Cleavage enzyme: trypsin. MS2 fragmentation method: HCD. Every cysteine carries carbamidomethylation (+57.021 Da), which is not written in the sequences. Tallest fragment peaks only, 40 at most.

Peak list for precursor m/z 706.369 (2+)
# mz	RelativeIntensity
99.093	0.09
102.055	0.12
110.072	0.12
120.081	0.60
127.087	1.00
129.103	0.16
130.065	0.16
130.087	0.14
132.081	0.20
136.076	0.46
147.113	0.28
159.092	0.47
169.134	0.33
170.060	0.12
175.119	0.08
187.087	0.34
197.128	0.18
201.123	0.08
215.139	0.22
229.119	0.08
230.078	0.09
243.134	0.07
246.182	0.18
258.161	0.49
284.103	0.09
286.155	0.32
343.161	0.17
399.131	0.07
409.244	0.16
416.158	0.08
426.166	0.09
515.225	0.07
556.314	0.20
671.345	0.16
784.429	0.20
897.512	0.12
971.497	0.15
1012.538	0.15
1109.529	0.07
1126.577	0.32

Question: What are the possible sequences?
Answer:
1) VWNDILDFYVK (very high, 99%)

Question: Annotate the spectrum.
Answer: 120.08 (immonium F), 258.16 (a2), 159.09 (immonium W), 136.08 (immonium Y), 1126.58 (y9), 286.16 (b2), 147.11 (y1), 556.31 (y4), 784.43 (y6), 246.18 (y2), 343.16 (internal NDI), 129.10 (y1-H2O), 409.24 (y3), 671.35 (y5), 1012.54 (y8), 130.09 (y1-NH3), 897.51 (y7), 230.08 (internal ND), 426.17 (internal DFY), 416.16 (internal WND), 229.12 (internal DI), 201.12 (internal DI-CO), 515.23 (b4)

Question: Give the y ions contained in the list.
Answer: y1, y2, y3, y4, y5, y6, y7, y8 and y9.

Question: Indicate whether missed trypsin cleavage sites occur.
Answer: None.